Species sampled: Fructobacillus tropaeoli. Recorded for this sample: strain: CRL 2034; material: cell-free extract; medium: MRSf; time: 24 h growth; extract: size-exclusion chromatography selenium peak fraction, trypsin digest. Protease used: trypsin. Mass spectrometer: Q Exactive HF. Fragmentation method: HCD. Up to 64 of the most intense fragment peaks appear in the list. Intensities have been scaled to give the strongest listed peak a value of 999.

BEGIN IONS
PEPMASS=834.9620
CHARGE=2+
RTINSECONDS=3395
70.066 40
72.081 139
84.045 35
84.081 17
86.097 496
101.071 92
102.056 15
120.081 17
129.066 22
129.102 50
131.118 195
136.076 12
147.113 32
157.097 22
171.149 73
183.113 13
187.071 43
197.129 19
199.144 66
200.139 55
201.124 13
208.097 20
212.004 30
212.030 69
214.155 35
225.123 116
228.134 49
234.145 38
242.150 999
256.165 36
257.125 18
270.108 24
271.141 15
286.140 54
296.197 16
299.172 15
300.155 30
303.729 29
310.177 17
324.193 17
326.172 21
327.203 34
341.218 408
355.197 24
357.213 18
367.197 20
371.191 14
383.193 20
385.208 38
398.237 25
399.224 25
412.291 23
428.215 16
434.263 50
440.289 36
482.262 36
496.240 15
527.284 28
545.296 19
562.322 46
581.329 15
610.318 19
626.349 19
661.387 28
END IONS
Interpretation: LQVVGEPGDLVQSLSK, probability 0.99
Chemical formula: C73H125N19O25
Monoisotopic mass: 1667.9094 Da
Error: +0.0 ppm
Matched intensity: 82%
Bond coverage: 9 of 15
Assignments: 147.113 is y1; 234.145 is y2; 434.263 is y4; 562.322 is y5; 661.387 is y6; 242.150 is b2; 341.218 is b3; 440.289 is b4; 626.349 is b6; 129.102 is y1-H2O; 545.296 is y5-NH3; 225.123 is b2-NH3; 324.193 is b3-NH3; 214.155 is a2; 412.291 is a4; 157.097 is VG internal; 171.149 is VV-CO internal; 183.113 is SL-H2O internal; 187.071 is GE internal; 199.144 is VV internal; 200.139 is QV-CO internal; 201.124 is SL internal; 228.134 is QV internal; 256.165 is VVG internal; 270.108 is PGD internal; 286.140 is VGE internal; 327.203 is QVV internal; 383.193 is VGEP internal; 385.208 is VVGE internal; 482.262 is PGDLV internal; 610.318 is PGDLVQ internal; 70.066 is imm. P; 72.081 is imm. V; 84.045 is imm. E-H2O; 84.081 is imm. K-NH3; 86.097 is imm. L/I; 101.071 is imm. Q; 102.056 is imm. E